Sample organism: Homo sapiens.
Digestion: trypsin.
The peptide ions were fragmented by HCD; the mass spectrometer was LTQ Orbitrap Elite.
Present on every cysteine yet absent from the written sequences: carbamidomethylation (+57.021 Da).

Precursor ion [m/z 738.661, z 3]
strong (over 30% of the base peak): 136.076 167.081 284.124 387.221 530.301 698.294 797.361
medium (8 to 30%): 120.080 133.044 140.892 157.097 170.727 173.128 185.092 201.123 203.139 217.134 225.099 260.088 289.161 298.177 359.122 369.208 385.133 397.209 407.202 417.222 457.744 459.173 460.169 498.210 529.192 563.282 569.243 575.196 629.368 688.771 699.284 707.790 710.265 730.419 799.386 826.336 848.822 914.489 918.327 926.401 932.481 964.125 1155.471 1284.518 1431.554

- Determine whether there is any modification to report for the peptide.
  Yes, record oxidation on M12.

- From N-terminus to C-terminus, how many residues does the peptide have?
  The peptide is 20 residues long.

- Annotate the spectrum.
  y2+ +LA = 203.139; y4+ +PS = 387.221; b2+ +SH = 225.099; b3+ +C = 385.133; b4+ +I = 498.210; b5+ +A = 569.243; b6+ +E = 698.294; b7+ +V = 797.361; b8+ +E = 926.401; b10+ +ND = 1155.471; b11+ +E = 1284.518; b12+ +M[+15.9949] = 1431.554; y4-H2O+ = 369.208; b15-H2O++ = 848.822; PAD internal = 284.124; LPS internal = 298.177; END internal = 359.122; PADL internal = 397.209; imm(C(cam)) = 133.044

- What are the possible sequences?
  - SHCIAEVENDEM[+15.9949]PADLPSLA (prob. 98%)